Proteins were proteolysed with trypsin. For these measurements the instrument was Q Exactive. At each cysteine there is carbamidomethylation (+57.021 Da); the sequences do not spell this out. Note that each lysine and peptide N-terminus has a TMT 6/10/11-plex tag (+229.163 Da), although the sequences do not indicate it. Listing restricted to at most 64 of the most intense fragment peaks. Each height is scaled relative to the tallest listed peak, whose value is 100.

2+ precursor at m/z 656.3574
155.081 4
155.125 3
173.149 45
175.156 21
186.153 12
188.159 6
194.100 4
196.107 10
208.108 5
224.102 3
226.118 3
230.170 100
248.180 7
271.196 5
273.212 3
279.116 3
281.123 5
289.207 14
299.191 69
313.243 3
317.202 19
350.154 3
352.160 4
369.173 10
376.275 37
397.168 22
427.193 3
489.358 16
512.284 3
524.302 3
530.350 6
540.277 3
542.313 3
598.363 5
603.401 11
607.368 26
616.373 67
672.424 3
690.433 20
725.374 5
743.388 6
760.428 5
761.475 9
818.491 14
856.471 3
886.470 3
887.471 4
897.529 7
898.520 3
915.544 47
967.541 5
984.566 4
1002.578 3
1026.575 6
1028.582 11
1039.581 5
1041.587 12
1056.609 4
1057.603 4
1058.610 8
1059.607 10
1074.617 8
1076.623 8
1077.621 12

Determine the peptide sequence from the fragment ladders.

Charge 2+ and m/z 656.3574 put the neutral mass of the precursor at 1310.700 Da.

y ladder from the C-terminus, baseline water + proton = 19.018:
y1 376.275: +357.257 = K(+229.16)
y2 489.358: +113.083 = L/I
y3 603.401: +114.043 = N
y4 690.433: +87.032 = S
y5 761.475: +71.042 = A
y6 818.491: +57.016 = G
y7 915.544: +97.053 = P
Difference between MH+ and the last y ion: 396.16 = S(+79.97) with the terminal +229.16

The spectrum matches S[+79.9663]PGASNLK, whose calculated mass is 1310.700 Da. The mass differences alone cannot distinguish L from I.

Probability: 0.99
Identified fragments: 226.118 int(PGA); 230.170 tag ion; 369.173 a1; 376.275 y1; 397.168 b1; 427.193 int(PGASN); 489.358 y2; 524.302 b4-H3PO4; 540.277 int(PGASNL); 603.401 y3; 607.368 precursor-H3PO4++; 672.424 y4-H2O; 690.433 y4; 725.374 b6-H3PO4; 761.475 y5; 818.491 y6; 897.529 y7-H2O; 898.520 y7-NH3; 915.544 y7